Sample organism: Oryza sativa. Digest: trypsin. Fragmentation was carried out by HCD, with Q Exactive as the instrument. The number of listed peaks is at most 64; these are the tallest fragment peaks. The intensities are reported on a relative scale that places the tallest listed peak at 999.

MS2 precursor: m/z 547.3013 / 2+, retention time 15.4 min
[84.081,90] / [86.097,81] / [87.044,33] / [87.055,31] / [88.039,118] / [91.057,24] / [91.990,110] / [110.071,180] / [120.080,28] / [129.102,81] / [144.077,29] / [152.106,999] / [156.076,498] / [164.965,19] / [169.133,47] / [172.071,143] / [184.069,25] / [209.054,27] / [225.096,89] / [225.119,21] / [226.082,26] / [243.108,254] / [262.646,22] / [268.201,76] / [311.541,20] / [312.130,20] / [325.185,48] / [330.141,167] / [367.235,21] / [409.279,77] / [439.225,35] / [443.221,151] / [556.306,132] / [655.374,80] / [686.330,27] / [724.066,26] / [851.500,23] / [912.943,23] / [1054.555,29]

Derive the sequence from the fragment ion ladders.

Taking the precursor at m/z 547.3013 with its charge of 2+, we get a neutral mass of 1092.588 Da.

Reading from the C-terminal end, the y series starts at water plus a proton (19.018):
y1 156.076: +137.058 = H
y3 330.141: +174.065 = a gap consistent with S + S
y4 443.221: +113.080 = L/I
y5 556.306: +113.085 = L/I
y6 655.374: +99.068 = V
Remaining mass between the last y ion and MH+: 438.22 = a gap, not read here

Here is the b series, read from the N-terminus and starting from a proton (1.007):
b2 172.071: +171.064 = possibly G + N (order not shown)
b3 243.108: +71.037 = A
b ion 439.225: +196.117 = possibly P + V (order not shown)
b ion 851.500: +412.275 = a gap, not read here
Remaining mass between the last b ion and MH+ - H2O: 224.08 = possibly H + S (order not shown)

Joining the ladders at b 851.500 and y 330.141: 87.04 = S
Joining the ladders at b 851.500 and y 156.076: 87.03 = S

That gives <171.064>A<196.117>VLLSSH; these steps do not settle the rest. L = Leu or Ile.

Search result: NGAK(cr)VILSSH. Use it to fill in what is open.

171.064 = NG (calculated 171.064)
196.117 = K(cr) (calculated 196.121)
Its calculated mass is 1092.593 Da, and the precursor gives 1092.588.

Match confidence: very likely, 90%
Labelled peaks:
156.076,y1
243.108,b3
110.071,imm. H
330.141,y3
443.221,y4
172.071,b2
556.306,y5
225.096,b3-H2O
86.097,imm. L/I
655.374,y6
409.279,int K(cr)VI
325.185,int GAK(cr)
439.225,b4
87.055,a1
144.077,a2
226.082,b3-NH3
851.500,b8
367.235,int AK(cr)V
312.130,y3-H2O